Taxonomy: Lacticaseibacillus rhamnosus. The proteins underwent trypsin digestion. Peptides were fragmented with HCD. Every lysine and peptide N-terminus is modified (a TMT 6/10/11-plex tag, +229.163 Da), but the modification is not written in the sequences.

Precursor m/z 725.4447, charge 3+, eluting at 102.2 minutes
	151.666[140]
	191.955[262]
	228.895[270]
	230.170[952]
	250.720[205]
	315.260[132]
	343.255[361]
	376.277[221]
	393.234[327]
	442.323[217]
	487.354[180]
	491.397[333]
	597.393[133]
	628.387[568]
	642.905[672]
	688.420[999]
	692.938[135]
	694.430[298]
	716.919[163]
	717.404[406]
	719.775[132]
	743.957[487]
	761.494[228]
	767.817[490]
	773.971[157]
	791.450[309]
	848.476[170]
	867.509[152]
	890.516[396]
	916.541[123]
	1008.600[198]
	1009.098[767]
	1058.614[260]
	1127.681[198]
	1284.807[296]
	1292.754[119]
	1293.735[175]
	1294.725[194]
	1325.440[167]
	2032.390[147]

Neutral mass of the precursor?
Take the m/z, subtract 1.00728, multiply what remains by 3, and you get 2173.312 Da.

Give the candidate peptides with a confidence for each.
LVADYVPAAKPTNK
Confidence: secure
Lower-ranked matches: -

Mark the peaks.
  230.170 whole tag
  315.260 a1
  343.255 b1
  376.277 y1
  442.323 b2
  597.393 internal-PAAK
  628.387 b4
  642.905 y8++
  688.420 y4
  719.775 parent-NH3+++
  743.957 b10++
  773.971 y10++
  791.450 b5
  890.516 b6
  916.541 y13++
  1058.614 b8
  1284.807 y8

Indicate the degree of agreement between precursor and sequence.
The error is +2.0 ppm relative to the theoretical m/z of 725.4433.

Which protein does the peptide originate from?
Alpha/beta hydrolase (BWR10_03460, A0AAP7FYW5), residues 77 to 90; the same sequence is also encoded elsewhere (other genes: 2).

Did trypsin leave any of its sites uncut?
It has none.

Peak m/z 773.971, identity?
The ion observed at m/z 773.971 is y10++. It represents the last 10 residues (YVPAAKPTNK), charge 2+.